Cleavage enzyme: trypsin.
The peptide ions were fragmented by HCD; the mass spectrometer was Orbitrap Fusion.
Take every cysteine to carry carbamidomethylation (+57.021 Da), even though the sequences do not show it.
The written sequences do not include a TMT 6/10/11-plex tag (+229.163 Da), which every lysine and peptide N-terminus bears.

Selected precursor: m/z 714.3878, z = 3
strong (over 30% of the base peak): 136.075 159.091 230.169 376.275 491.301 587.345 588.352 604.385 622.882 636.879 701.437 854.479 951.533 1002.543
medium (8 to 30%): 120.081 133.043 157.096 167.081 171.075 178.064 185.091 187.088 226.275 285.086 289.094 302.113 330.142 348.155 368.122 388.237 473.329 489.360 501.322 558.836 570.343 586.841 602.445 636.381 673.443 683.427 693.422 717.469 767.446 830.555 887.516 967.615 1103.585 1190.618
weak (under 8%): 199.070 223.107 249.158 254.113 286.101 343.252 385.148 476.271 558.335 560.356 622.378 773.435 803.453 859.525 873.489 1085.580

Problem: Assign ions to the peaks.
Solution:
136.075 immonium Y
157.096 int. SP-CO
159.091 immonium W
167.081 int. SP-H2O
185.091 int. SP
230.169 cleaved tag
302.113 int. WD
330.142 int. PSY-H2O
348.155 int. PSY
376.275 y_1
388.237 b_2
473.329 a_3
476.271 y_6^2
491.301 y_2
501.322 b_3
560.356 a_4
570.343 b_4-H2O
588.352 b_4
604.385 y_3
673.443 a_5
683.427 b_5-H2O
701.437 b_5
767.446 y_4
854.479 y_5
859.525 a_6
887.516 b_6
951.533 y_6
1002.543 b_7
1085.580 b_8-H2O
1103.585 b_8
1190.618 b_9

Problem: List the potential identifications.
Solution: TGLSLWDTSPSYIDK (confidence 99%)

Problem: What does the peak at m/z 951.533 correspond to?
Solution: The ion y_6 accounts for m/z 951.533: the last 6 residues (PSYIDK), charge 1+.

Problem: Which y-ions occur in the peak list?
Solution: y1, y2, y3, y4, y5 and y6.

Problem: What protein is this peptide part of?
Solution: Serine/threonine-protein kinase Chk1 (CHEK1, O14757), residues 323 to 337.

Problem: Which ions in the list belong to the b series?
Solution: b2, b3, b4, b5, b6, b7, b8 and b9.